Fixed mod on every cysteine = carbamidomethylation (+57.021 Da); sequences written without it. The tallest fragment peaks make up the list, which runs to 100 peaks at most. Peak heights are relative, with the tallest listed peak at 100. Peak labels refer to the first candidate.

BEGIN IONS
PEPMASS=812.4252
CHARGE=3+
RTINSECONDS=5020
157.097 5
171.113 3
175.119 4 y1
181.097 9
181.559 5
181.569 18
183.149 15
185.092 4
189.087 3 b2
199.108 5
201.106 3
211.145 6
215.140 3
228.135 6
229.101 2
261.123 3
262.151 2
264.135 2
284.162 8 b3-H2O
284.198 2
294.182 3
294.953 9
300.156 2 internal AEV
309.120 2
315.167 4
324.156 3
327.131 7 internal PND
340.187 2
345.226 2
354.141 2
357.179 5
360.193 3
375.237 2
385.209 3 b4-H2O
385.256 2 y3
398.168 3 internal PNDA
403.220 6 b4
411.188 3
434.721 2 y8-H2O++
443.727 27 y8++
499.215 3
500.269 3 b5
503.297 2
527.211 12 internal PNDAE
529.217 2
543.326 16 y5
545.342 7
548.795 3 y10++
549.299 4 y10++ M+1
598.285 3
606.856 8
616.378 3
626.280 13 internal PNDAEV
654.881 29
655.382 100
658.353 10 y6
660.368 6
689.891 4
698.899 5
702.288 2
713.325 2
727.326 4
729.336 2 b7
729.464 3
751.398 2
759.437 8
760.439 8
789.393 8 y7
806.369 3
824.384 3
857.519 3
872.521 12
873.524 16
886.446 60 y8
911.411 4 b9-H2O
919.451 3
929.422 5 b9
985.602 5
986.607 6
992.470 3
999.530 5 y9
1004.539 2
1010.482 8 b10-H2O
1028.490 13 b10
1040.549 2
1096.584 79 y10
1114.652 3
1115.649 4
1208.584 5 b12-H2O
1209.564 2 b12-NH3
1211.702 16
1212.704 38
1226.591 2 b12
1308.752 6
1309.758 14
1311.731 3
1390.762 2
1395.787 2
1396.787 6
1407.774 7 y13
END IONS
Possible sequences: {"STLTPNDAEVPTIPLPMDGTPLR": 0.99}
Mods: none | Molecular formula: C106H175N27O36S | Theoretical neutral mass: 2434.2414 Da | Error: +5.1 ppm | Explained intensity: 40% | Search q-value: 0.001 | Species: Saccharomyces cerevisiae | Precursor neutral mass: 2434.254 Da | Peptide ends: one end was not made by the enzyme | Stretches of unproven order: S1-T2, L3-T4, N6-D7, A8-E9, P11-T12, G19-T20, P21-L22

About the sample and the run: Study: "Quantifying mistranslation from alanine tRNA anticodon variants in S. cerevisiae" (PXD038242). Origin (species): Saccharomyces cerevisiae. Recorded for this sample: material: cells; medium: medium lacking leucine and uracil. The protease used was trypsin. For these measurements the instrument was Orbitrap Eclipse and fragmentation was done by HCD.